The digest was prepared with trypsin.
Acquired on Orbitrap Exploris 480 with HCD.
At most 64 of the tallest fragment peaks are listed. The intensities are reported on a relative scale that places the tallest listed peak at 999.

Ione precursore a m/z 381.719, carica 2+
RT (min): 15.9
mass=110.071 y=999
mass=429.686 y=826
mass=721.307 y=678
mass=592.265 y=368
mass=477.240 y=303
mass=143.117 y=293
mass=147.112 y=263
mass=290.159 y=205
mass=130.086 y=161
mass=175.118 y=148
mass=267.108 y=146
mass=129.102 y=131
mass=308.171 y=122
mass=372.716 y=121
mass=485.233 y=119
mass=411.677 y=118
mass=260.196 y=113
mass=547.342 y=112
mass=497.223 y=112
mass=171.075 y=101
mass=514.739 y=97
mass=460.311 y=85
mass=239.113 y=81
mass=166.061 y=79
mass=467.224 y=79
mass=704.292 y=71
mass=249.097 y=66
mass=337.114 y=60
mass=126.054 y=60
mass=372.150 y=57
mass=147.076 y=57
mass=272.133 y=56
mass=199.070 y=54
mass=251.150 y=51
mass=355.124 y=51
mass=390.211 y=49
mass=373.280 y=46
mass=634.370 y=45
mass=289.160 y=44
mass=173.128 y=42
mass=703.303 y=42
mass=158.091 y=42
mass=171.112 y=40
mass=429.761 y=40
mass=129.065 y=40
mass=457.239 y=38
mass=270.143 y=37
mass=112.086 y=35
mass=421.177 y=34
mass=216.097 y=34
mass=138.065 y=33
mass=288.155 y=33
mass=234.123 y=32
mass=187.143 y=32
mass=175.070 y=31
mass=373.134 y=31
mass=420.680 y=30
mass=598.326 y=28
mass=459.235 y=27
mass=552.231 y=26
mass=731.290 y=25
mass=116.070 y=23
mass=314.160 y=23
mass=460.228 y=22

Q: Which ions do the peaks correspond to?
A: 147.112 is y1+, 260.196 is y2+, 373.280 is y3+, 460.311 is y4+, 547.342 is y5+, 634.370 is y6+, 216.097 is b2+, 129.102 is y1-H2O+, 130.086 is y1-NH3+, 199.070 is b2-NH3+, 372.150 is b4-H2O+, 373.134 is b4-NH3+, 485.233 is b5-H2O+, 372.716 is prec-H2O++

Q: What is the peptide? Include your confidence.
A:
  QSSSLIK | near certain

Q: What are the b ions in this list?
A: b2.

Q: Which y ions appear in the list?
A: y1, y2, y3, y4, y5 and y6.